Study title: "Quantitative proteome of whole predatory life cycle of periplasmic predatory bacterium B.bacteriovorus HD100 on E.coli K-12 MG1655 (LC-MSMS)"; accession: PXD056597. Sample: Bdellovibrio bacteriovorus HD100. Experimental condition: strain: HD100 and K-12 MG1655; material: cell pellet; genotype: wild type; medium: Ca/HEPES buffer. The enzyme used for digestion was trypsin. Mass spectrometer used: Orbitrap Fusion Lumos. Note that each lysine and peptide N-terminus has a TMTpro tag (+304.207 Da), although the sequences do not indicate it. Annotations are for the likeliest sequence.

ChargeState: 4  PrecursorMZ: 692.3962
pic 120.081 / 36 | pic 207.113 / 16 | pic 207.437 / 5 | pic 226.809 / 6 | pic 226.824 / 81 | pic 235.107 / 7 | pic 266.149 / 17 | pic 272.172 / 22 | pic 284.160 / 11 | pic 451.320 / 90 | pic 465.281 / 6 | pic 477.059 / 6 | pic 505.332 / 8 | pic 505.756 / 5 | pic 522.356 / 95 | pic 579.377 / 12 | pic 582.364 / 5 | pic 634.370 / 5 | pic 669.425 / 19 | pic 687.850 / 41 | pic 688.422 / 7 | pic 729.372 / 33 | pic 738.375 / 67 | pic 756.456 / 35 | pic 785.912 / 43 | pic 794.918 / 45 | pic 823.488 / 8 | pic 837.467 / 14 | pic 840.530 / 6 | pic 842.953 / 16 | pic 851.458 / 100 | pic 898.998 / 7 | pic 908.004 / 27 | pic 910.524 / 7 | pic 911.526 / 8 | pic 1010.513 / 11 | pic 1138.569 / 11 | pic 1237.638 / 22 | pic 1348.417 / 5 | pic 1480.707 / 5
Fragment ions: 851.458 = b12(2+), 522.356 = y2, 451.320 = y1, 738.375 = b10(2+), 794.918 = b11(2+), 785.912 = b11-18(2+), 687.850 = b9(2+), 120.081 = imm F, 756.456 = y4, 729.372 = b10-18(2+), 908.004 = b13(2+), 1237.638 = b8, 669.425 = y3, 266.149 = int. PVS-18, 842.953 = b12-17(2+), 207.113 = int. SF-28, 284.160 = int. PVS, 1010.513 = b6, 1138.569 = b7, 505.332 = a2, 688.422 = y10-17(2+), 235.107 = int. SF, 898.998 = b13-18(2+), 465.281 = int. HTLL, 634.370 = b3
Candidates:
  DLTFNDQVHTLLLPVSFAK | 99%
Mods: only the fixed ones; Elemental formula: C116[13C]14H206N26[15N]4O35; Mass error: -2.0 ppm; Matched intensity: 80%; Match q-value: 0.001; Precursor neutral mass: 2765.556 Da